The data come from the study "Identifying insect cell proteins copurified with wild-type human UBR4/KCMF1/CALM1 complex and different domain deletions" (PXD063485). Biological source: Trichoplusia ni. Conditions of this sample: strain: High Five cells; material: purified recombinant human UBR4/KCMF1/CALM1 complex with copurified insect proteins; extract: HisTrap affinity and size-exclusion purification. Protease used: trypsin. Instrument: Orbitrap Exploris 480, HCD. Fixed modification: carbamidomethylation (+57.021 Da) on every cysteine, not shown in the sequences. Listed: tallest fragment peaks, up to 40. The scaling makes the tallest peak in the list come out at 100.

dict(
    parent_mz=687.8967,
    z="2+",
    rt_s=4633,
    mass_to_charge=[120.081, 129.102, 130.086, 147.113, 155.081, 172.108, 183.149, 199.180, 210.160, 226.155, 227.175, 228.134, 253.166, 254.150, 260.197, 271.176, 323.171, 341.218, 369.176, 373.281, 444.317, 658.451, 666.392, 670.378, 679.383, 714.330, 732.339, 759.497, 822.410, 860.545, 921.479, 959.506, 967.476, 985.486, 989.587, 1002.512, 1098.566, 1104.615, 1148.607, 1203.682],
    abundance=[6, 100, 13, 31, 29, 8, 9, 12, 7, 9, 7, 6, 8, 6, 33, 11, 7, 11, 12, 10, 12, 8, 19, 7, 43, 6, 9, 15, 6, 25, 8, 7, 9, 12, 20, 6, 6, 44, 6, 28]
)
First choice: ILNLVQQAANYK, fairly confident, 90%
PTMs: none | Calculated mass: 1373.7667 Da | Precursor mass error: +8.8 ppm | Matched intensity: 38% | Organism: Trichoplusia ni | Neutral mass: 1373.779 Da | Order taken from the database: Q6-Y11
What each peak is: 147.113 y1; 822.410 y7; 921.479 y8; 1148.607 y10; 227.175 b2; 341.218 b3; 129.102 y1-18; 130.086 y1-17; 199.180 a2; 679.383 p-17^2